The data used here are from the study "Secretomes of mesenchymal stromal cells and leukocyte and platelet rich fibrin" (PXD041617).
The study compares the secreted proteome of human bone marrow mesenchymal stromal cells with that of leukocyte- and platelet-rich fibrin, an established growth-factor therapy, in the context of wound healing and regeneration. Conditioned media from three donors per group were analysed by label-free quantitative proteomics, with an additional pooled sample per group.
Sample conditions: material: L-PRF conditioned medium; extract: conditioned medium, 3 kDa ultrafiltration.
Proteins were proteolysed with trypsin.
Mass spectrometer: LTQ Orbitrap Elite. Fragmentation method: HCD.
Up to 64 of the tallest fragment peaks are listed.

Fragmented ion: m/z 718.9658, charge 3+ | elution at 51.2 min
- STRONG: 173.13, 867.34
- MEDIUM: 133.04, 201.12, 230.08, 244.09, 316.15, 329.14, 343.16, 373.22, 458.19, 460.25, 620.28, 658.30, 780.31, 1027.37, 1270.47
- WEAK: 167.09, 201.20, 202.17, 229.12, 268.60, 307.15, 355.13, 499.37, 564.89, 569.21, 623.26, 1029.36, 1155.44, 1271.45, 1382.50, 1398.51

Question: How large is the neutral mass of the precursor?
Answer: The neutral mass is 2153.876 Da, from (m/z − 1.00728) × 3.

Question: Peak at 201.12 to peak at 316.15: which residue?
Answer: Subtraction gives 115.03, which matches the residue mass of aspartate (D) (115.03).

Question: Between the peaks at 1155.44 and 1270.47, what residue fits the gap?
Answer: A residue mass of 115.03, that of aspartate (D), matches the observed gap of 115.03.

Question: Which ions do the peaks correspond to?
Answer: 133.04 immonium C(cam), 173.13 a2, 201.12 b2, 229.12 int. ID, 230.08 int. ND, 244.09 int. QD, 316.15 b3, 329.14 int. NDV, 343.16 int. DIN, 373.22 y3, 458.19 int. DIND, 460.25 y4, 569.21 y9-H2O^2+, 620.28 y5, 658.30 b6, 780.31 y6, 867.34 y7, 1027.37 y8, 1155.44 y9, 1270.47 y10, 1398.51 y11

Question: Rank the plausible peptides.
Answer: SIDINDVQDQC(cam)SC(cam)C(cam)SPTR (high)

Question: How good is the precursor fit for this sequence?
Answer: From the calculated m/z, 718.9665, an error of -0.9 ppm follows.